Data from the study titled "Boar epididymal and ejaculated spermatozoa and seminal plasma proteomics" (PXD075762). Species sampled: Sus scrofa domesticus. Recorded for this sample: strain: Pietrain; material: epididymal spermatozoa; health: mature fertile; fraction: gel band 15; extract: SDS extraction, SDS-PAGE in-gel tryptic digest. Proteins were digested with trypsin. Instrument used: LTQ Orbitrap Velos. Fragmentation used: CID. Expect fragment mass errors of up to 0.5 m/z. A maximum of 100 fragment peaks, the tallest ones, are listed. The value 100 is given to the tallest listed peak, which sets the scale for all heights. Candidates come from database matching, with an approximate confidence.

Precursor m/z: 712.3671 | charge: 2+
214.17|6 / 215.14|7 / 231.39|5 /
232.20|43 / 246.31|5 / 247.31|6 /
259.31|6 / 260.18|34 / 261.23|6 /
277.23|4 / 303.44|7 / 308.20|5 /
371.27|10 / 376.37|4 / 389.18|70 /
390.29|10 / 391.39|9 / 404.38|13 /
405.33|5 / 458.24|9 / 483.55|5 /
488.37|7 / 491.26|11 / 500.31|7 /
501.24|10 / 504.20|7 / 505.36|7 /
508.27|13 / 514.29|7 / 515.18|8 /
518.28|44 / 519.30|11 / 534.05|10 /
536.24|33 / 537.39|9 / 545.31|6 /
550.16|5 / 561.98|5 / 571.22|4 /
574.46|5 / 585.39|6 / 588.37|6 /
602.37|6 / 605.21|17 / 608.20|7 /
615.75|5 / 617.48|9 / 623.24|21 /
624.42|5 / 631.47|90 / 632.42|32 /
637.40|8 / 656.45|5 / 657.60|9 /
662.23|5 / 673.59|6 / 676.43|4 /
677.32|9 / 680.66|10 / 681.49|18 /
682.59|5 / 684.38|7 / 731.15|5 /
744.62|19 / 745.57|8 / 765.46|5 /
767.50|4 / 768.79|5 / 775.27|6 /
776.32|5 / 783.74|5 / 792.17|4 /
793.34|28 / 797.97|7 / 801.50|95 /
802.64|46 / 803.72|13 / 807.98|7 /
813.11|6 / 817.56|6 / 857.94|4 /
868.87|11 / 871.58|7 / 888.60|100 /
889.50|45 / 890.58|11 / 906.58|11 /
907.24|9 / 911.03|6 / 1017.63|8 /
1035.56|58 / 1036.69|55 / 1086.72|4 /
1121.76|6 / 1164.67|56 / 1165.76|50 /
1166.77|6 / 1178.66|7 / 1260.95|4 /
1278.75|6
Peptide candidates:
1) C(cam)VEFSGIINTGVK (0.99)
Monoisotopic mass: 1422.7177 Da | Precursor error: +1.4 ppm | Explained intensity: 68% | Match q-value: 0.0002 | Measured neutral mass: 1422.720 Da | Order taken from the database: C1-V2, T10-G11, V12-K13
Annotated peaks: y9 888.60, y8 801.50, y6 631.47, b3 389.18, y10 1035.56, y11 1164.67, y11 iso1 1165.76, y8 iso1 802.64, y9 iso1 889.50, y5 518.28, a2 232.20, b2 260.18, b4 536.24, y6 iso1 632.42, b7 793.34, b5 623.24, y7 744.62, b5-H2O 605.21, y4 404.38, a4 508.27, b8 906.58, y5 iso1 519.30, b3-H2O 371.27, y5-NH3 501.24, b3 iso1 390.29, b4 iso1 537.39, y10-H2O 1017.63, y7 iso1 745.57, y9-NH3 871.58, b11 1178.66, y5-H2O 500.31, b5 iso1 624.42, y4 iso1 405.33, y2 246.31, b6-H2O 662.23